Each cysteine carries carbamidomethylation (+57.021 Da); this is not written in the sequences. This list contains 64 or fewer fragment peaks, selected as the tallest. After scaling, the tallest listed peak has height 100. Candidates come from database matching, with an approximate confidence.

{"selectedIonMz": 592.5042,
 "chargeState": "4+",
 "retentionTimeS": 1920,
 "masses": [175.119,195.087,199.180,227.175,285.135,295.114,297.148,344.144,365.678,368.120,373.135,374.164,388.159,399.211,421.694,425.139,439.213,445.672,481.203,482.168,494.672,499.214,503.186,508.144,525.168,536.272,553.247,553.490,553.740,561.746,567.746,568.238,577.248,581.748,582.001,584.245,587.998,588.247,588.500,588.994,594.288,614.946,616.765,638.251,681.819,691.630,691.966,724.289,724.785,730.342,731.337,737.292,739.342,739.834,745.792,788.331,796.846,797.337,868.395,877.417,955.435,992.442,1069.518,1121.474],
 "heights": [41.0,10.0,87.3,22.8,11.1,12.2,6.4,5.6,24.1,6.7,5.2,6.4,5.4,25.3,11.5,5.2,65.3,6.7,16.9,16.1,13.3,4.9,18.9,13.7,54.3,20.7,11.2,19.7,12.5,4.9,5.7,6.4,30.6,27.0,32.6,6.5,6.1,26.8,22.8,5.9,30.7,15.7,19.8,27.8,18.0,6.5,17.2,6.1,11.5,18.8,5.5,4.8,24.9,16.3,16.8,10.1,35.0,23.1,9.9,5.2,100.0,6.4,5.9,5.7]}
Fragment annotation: y_1 +R = 175.119, y_3 +SH = 399.211, y_4 +H = 536.272, y_5²⁺ +G = 297.148, y_6 +H = 730.342, y_6²⁺ = 365.678, y_7 +F = 877.417, y_7²⁺ = 439.213, y_8 +D = 992.442, y_9 +E = 1121.474, y_11²⁺ +LQ = 681.819, y_13²⁺ +DD = 796.846, y_14³⁺ +H = 577.248, y_15³⁺ +L = 614.946, y_17³⁺ +DD = 691.630, b_3 +(carb)-GGH = 295.114, b_5 +DD = 525.168, b_6 +L = 638.251, b_7²⁺ +H = 388.159, b_8²⁺ +D = 445.672, b_9²⁺ +D = 503.186, b_13²⁺ = 745.792, y_10-NH3²⁺ = 616.765, y_13-NH3²⁺ = 788.331, p-H2O⁴⁺ = 587.998, p-NH3⁴⁺ = 588.247, int(GH) = 195.087, int(FH) = 285.135, int(DDL) = 344.144, int(HDD) = 368.120, int(QED) = 373.135, int(GHDD) = 425.139, int(HDDL) = 481.203, p-NH3⁴⁺+i = 588.500
Top candidate: (carb)-GGHDDLHDDLQEDFHGHSHR
Assignment confidence: secure, 99%
Calculated monoisotopic mass: 2365.9809 Da | Error: +2.9 ppm | Explained intensity: 52% | From protein: Zinc transporter SLC39A7 (SLC39A7, Q92504) | Location: 29-48 | Taxon: Homo sapiens | Observed mass: 2365.988 Da | Residues whose order the peaks leave open: G1-H3, L10-Q11, S18-H19

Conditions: Sample from Homo sapiens. Experimental condition: strain: LoVo. Frag. method: HCD.